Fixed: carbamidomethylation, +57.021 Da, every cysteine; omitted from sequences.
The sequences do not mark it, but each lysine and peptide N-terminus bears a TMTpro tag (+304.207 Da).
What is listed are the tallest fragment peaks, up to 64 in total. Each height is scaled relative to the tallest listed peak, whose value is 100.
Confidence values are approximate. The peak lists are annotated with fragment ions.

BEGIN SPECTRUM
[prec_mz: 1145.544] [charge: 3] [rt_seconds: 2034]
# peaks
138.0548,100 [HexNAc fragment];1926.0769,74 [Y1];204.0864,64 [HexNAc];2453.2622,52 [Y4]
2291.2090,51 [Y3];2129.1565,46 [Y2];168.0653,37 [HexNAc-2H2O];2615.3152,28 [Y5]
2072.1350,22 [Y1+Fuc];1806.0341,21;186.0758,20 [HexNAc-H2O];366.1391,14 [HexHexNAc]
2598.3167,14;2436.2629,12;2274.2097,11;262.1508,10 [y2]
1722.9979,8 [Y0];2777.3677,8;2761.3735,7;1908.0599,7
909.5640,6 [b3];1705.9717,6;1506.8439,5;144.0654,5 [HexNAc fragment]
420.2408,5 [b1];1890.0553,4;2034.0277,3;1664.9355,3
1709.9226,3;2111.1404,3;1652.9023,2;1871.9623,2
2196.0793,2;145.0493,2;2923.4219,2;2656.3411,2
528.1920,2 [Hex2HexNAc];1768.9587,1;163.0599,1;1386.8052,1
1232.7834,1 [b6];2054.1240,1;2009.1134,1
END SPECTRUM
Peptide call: DGKPLLNDSR with an N-glycan of about 1712 Da, composition not settled
Chance of being right: 0.90
Next best: none close

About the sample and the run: The specimen is from Rattus norvegicus. The sample: material: hippocampus; time: aged (70 weeks old at start); tmt mix: ethanol gavage and water gavage rats; fraction: 23. Digest: trypsin. Instrument for these spectra: Q Exactive HF.